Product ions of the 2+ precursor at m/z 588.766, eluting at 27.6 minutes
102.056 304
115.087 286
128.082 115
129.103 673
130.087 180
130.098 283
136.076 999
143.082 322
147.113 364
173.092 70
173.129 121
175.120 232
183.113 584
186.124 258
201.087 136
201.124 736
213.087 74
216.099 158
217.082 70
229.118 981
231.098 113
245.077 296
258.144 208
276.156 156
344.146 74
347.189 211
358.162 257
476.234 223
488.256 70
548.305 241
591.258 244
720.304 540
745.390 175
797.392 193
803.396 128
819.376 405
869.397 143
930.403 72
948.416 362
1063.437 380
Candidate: LDEVEDEAEK
Confidence: 0.99
Bonds covered: 9 of 9
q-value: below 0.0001
Order not shown by the fragments: none
Ions assigned: [(229.118, "b2"), (201.124, "a2"), (129.103, "y1-H2O"), (720.304, "y6"), (819.376, "y7"), (1063.437, "y9"), (147.113, "y1"), (948.416, "y8"), (102.056, "E immonium"), (245.077, "int. DE"), (358.162, "b3"), (591.258, "y5"), (476.234, "y4"), (347.189, "y3"), (258.144, "y2-H2O"), (130.087, "y1-NH3"), (276.156, "y2"), (201.087, "int. EA"), (344.146, "int. DEV"), (930.403, "y8-H2O"), (173.092, "int. EA-CO"), (217.082, "int. DE-CO")]

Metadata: In terms of species, the sample is from Drosophila melanogaster. The digest was prepared with trypsin. Fragment spectra were generated by HCD and measured on Q Exactive.